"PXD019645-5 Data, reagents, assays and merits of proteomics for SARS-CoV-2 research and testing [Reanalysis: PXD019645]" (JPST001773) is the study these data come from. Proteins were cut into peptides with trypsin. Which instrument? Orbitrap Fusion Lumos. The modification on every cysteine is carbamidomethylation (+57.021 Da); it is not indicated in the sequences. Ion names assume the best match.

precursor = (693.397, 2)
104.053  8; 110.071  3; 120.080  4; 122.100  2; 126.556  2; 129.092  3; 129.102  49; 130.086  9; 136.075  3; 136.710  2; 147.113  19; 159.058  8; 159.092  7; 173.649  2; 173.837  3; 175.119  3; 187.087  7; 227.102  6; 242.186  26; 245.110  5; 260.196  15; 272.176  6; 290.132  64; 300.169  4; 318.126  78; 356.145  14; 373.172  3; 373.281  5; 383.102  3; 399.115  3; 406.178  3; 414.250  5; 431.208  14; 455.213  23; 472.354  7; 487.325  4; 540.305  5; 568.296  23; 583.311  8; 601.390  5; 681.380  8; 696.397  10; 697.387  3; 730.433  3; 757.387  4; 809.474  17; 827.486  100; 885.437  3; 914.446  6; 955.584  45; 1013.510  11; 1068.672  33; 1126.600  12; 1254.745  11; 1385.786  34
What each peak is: 147.113 -> y1 +K; 260.196 -> y2 +L; 373.281 -> y3 +L; 472.354 -> y4 +V; 601.390 -> y5 +E; 730.433 -> y6 +E; 827.486 -> y7 +P; 414.250 -> y7^2; 955.584 -> y8 +K; 1068.672 -> y9 +L; 1254.745 -> y10 +W; 318.126 -> b2 +MW; 431.208 -> b3 +L; 914.446 -> b7; 1013.510 -> b8 +V; 1126.600 -> b9 +L; 129.102 -> y1-H2O; 130.086 -> y1-NH3; 242.186 -> y2-H2O; 809.474 -> y7-H2O; 290.132 -> a2; 1385.786 -> parent; 227.102 -> PE internal; 272.176 -> WL-CO internal; 300.169 -> WL internal; 356.145 -> PEE internal; 455.213 -> PEEV internal; 568.296 -> PEEVL internal; 681.380 -> PEEVLL internal; 104.053 -> immonium M; 159.092 -> immonium W
Proposed peptide: MWLKPEEVLLK
Probability: 99%
PTMs: none
Chemical formula: C66H108N14O16S
Calculated monoisotopic mass: 1384.7788 Da
Bonds covered: 10 of 10
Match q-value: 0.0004